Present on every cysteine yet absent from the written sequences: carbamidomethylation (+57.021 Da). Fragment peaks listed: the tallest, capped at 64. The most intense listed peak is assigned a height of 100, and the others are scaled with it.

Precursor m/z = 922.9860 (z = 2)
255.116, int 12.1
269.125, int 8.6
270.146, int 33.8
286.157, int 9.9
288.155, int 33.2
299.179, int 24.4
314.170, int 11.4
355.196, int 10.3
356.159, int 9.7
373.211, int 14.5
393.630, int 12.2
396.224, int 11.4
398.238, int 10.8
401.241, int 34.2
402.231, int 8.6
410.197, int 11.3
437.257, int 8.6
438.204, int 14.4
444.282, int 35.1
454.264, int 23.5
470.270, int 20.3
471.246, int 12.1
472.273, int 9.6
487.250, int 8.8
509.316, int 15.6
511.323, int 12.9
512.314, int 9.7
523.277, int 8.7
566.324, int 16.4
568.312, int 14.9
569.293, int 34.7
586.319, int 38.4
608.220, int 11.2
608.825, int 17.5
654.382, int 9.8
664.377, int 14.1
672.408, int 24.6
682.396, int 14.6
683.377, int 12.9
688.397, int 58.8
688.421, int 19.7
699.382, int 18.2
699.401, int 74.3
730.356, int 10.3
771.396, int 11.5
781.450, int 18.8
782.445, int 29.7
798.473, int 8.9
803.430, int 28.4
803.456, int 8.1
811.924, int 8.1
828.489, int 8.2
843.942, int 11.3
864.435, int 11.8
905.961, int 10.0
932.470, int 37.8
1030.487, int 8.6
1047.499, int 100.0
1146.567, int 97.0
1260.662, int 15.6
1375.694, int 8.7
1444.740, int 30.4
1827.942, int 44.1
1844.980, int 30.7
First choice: TSVIANLVDEDTGELIR [0.99]
Modified residues: none
Chemical formula: C78H133N21O30
Monoisotopic mass: 1843.9527 Da
Mass error: +2.6 ppm
Intensity explained: 55%
Backbone bonds with an ion: 9 of 16
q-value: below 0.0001
Stretches of unproven order: T1-V3, T12-R17
Fragment matches: 1047.499: y9, 1146.567: y10, 699.401: b7, 688.397: y6, 586.319: b6, 932.470: y8, 444.282: a5, 569.293: b6-17, 401.241: b4, 270.146: b3-18, 288.155: b3, 1444.740: y13, 803.430: y7, 454.264: b5-18, 781.450: b8-17, 568.312: b6-18, 398.238: int VIAN, 512.314: y4-18, 472.273: b5, 798.473: b8, 1030.487: y9-17

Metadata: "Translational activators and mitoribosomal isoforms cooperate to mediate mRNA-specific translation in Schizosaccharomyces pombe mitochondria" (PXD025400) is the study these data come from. Sampled organism(s): Schizosaccharomyces pombe 927. Recorded for this sample: material: mitochondria; extract: anti-cMyc immunoprecipitate. Cleaved with trypsin. The spectra were recorded on timsTOF Pro.